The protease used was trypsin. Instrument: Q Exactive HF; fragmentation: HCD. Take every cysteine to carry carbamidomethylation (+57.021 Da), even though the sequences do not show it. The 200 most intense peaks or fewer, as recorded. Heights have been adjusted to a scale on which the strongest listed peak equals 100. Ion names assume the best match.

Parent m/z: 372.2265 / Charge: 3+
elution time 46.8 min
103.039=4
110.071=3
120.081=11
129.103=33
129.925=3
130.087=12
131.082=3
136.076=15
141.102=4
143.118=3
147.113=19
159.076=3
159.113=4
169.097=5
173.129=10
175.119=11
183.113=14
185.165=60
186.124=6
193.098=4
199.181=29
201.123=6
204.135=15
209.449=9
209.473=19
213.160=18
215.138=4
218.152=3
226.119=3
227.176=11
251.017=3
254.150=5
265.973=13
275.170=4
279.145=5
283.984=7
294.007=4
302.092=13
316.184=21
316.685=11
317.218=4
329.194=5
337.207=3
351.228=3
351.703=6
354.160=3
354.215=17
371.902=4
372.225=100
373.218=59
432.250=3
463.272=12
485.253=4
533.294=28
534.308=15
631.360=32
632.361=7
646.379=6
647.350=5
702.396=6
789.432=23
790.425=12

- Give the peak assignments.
  y1 +K 147.113, y4 +GKM 463.272, y5 +A 534.308, y6 +P 631.360, y6 2+ 316.184, y7 +A 702.396, y7 2+ 351.703, y8 +S 789.432, b2 +VL 213.160, y1-H2O 129.103, y1-NH3 130.087, a2 185.165, prec 3+ 372.225, PAG internal 226.119, PAGK internal 354.215, PAGKM internal 485.253, y6 2+ isotope 316.685, y6 isotope 632.361

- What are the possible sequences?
  VLISAPAGKMK
P(correct): 99%
Alternative assignments: none in contention

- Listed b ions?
  b2.

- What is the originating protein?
  Glyceraldehyde-3-phosphate dehydrogenase (BSQ50_02635, A0A3S6QU23, Liquorilactobacillus nagelii), residues 119 to 129; the same sequence is also encoded elsewhere (other genes: 1).

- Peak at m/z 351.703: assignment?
  The signal at m/z 351.703 is annotated y7 2+: the last 7 residues (APAGKMK), charge 2+.

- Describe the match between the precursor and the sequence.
  Error in ppm: -0.3 (calculated m/z 372.2266).